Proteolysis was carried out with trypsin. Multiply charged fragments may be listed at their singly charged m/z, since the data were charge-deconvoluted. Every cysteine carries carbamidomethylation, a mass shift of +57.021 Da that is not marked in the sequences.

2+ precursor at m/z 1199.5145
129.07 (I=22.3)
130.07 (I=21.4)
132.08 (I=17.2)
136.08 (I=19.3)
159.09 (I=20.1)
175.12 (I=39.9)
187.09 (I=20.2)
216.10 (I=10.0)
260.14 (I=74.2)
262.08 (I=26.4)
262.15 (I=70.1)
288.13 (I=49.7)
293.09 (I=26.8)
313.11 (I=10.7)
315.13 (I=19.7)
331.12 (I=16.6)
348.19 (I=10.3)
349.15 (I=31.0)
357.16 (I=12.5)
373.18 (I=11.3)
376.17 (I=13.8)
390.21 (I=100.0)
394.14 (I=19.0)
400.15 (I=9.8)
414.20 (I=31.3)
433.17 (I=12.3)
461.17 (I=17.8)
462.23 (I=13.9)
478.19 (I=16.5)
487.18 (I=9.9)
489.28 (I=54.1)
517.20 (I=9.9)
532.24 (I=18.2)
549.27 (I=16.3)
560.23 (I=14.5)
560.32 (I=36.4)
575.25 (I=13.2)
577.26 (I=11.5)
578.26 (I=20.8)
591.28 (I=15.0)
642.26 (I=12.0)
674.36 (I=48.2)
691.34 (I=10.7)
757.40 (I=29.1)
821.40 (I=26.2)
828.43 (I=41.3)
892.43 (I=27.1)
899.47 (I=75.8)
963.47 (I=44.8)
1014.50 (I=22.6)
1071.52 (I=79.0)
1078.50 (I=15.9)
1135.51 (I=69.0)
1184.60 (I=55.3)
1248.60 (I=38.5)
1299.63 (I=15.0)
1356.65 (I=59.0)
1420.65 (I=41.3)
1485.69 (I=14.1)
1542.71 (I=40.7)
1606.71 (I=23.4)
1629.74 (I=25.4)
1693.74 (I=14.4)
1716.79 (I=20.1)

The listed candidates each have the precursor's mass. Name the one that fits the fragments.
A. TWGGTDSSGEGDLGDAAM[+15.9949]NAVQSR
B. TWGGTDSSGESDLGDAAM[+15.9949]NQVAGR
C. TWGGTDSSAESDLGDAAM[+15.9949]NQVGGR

(A)
Matched b and y ions stand at 16 for A, 5 for B and 4 for C.

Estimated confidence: near certain
Peak labels: 159.09 -> Imm-W, 175.12 -> y1, 216.10 -> int(QS), 260.14 -> a2, 262.08 -> int(M[+15.9949]N), 262.15 -> y2, 288.13 -> b2, 315.13 -> int(GDAA), 331.12 -> int(GGTD), 373.18 -> y3-NH3, 390.21 -> y3, 489.28 -> y4, 560.32 -> y5, 674.36 -> y6, 821.40 -> y7, 828.43 -> y8-CH4SO, 892.43 -> y8, 899.47 -> y9-CH4SO, 963.47 -> y9, 1014.50 -> y10-CH4SO, 1071.52 -> y11-CH4SO, 1078.50 -> y10, 1135.51 -> y11, 1184.60 -> y12-CH4SO, 1248.60 -> y12, 1299.63 -> y13-CH4SO, 1356.65 -> y14-CH4SO, 1420.65 -> y14, 1485.69 -> y15-CH4SO, 1542.71 -> y16-CH4SO, 1606.71 -> y16, 1629.74 -> y17-CH4SO, 1693.74 -> y17, 1716.79 -> y18-CH4SO